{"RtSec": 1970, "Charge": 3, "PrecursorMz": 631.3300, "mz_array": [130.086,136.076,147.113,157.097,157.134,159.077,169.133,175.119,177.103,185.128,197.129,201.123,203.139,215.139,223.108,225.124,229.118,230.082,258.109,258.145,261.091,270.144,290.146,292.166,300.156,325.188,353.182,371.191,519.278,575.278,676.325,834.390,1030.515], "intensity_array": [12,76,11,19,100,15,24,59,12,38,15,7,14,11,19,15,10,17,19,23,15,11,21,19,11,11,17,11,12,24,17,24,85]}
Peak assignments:
* 136.076 = immonium Y
* 157.097 = int GV
* 157.134 = a2
* 159.077 = int TG
* 169.133 = int PV-CO
* 175.119 = y1
* 185.128 = b2
* 197.129 = int PV
* 201.123 = int VE-CO
* 215.139 = int LT
* 229.118 = int VE
* 258.145 = int TGV
* 290.146 = y2
* 292.166 = int YK
* 325.188 = b4-H2O
* 575.278 = y5
* 676.325 = y6
* 834.390 = y8
* 1030.515 = y10
Assignment: ALTGVEYKPVSATGVEDR
Match confidence: 0.90
Modifications: none | Theoretical neutral mass: 1890.9687 Da | Mass error: -0.3 ppm | Intensity explained: 75% | Bonds covered: 7 of 17 | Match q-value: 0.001 | Precursor neutral mass: 1890.968 Da

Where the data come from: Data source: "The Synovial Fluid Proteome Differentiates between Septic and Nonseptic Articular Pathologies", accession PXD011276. The sample derives from Equus caballus. The sample: material: synovial fluid; health: healthy; collection: post mortem, abattoir; extract: ProteoMiner low-abundance protein enrichment, on-bead tryptic digest. Protease used: trypsin. Spectra were acquired on Q Exactive.